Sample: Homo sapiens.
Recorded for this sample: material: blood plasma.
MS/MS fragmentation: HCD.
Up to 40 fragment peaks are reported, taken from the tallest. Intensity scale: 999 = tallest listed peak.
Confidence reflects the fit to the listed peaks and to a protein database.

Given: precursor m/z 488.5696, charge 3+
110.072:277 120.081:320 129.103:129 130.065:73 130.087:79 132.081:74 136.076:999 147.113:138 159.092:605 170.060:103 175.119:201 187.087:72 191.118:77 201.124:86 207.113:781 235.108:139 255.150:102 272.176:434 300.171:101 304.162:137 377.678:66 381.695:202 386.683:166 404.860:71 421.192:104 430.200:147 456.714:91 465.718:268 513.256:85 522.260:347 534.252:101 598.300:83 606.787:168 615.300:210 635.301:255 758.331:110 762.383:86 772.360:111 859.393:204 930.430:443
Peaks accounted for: 175.12 [y(1)], 304.16 [y(2)], 534.25 [y(4)], 635.30 [y(5)], 772.36 [y(6)], 386.68 [y(6)++], 859.39 [y(7)], 430.20 [y(7)++], 522.26 [y(9)++], 615.30 [y(10)++], 235.11 [b(2)], 421.19 [b(3)], 377.68 [y(6)-H2O++], 513.26 [y(9)-H2O++], 606.79 [y(10)-NH3++], 207.11 [a(2)], 272.18 [int WI-CO], 300.17 [int WI], 110.07 [Imm-H], 136.08 [Imm-Y], 159.09 [Imm-W]
Hits: {"AYWIASHTTEER": "99%"}
Theoretical neutral mass: 1462.6841 Da
Share of listed intensity explained: 68%
Residues the ladder does not order: A1-Y2, I4-A5, T9-E10